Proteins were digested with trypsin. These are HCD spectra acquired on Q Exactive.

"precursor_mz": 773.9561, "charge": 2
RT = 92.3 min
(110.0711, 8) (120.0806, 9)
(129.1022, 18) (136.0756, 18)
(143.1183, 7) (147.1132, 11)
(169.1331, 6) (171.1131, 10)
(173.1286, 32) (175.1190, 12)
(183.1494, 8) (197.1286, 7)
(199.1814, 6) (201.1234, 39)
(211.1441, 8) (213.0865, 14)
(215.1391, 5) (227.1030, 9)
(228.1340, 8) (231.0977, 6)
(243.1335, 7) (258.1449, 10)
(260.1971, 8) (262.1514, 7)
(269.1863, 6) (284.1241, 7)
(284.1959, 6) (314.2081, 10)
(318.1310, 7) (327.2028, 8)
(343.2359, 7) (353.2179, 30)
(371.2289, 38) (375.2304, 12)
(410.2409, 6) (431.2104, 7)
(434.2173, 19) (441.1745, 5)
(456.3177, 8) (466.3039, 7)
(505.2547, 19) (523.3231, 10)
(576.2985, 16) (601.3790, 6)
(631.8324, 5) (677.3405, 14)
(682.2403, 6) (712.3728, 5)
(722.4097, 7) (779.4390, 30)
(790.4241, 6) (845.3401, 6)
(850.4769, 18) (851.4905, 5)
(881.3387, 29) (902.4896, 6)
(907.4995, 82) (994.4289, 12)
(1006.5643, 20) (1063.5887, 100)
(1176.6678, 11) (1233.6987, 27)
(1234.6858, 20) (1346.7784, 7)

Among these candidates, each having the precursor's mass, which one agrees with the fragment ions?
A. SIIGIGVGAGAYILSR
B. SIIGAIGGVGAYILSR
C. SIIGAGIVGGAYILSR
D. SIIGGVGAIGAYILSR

A fits best.

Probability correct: 99%
Annotation: imm Y (136.0756), internal IG-CO (143.1183), internal IG (171.1131), a2 (173.1286), y1 (175.1190), b2 (201.1234), internal GIG (228.1340), y2 (262.1514), internal IIG (284.1959), b3 (314.2081), internal GIGV (327.2028), a4 (343.2359), b4-H2O (353.2179), b4 (371.2289), y3 (375.2304), b5-H2O (466.3039), b6-H2O (523.3231), y6 (722.4097), y7 (779.4390), y8 (850.4769), y9 (907.4995), y10 (1006.5643), y11 (1063.5887), y12 (1176.6678), y13 (1233.6987), y14 (1346.7784)